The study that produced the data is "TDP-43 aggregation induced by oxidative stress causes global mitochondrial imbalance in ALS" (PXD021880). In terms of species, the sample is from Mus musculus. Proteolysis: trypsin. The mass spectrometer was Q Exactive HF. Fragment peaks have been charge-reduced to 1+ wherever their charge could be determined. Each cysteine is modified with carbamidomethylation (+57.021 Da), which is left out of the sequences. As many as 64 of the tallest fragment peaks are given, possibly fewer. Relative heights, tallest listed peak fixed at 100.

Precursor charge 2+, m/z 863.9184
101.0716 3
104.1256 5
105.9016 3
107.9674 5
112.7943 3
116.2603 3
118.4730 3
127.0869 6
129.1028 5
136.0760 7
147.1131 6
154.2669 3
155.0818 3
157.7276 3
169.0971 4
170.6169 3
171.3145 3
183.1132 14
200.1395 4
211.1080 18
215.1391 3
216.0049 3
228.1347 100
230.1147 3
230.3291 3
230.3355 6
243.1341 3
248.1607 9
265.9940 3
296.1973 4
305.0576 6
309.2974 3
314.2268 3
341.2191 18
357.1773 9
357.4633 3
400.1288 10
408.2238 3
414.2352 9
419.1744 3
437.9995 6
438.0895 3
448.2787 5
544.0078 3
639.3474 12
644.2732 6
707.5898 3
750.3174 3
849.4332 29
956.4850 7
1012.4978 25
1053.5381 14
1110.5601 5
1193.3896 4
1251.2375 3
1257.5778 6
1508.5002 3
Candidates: {"LNLENMYGSQESLTK": "99%"}
PTMs: none
Molecular formula: C73H119N19O27S
Mass error: -1.2 ppm
Measured neutral mass: 1725.822 Da
Annotation: 101.07 -> immonium Q; 129.10 -> y1-H2O; 136.08 -> immonium Y; 147.11 -> y1; 200.14 -> a2; 211.11 -> b2-NH3; 215.14 -> internal-LT; 228.13 -> b2; 243.13 -> internal-LE; 248.16 -> y2; 341.22 -> b3; 357.18 -> internal-NLE; 448.28 -> y4; 849.43 -> y8; 1012.50 -> y9; 1257.58 -> y11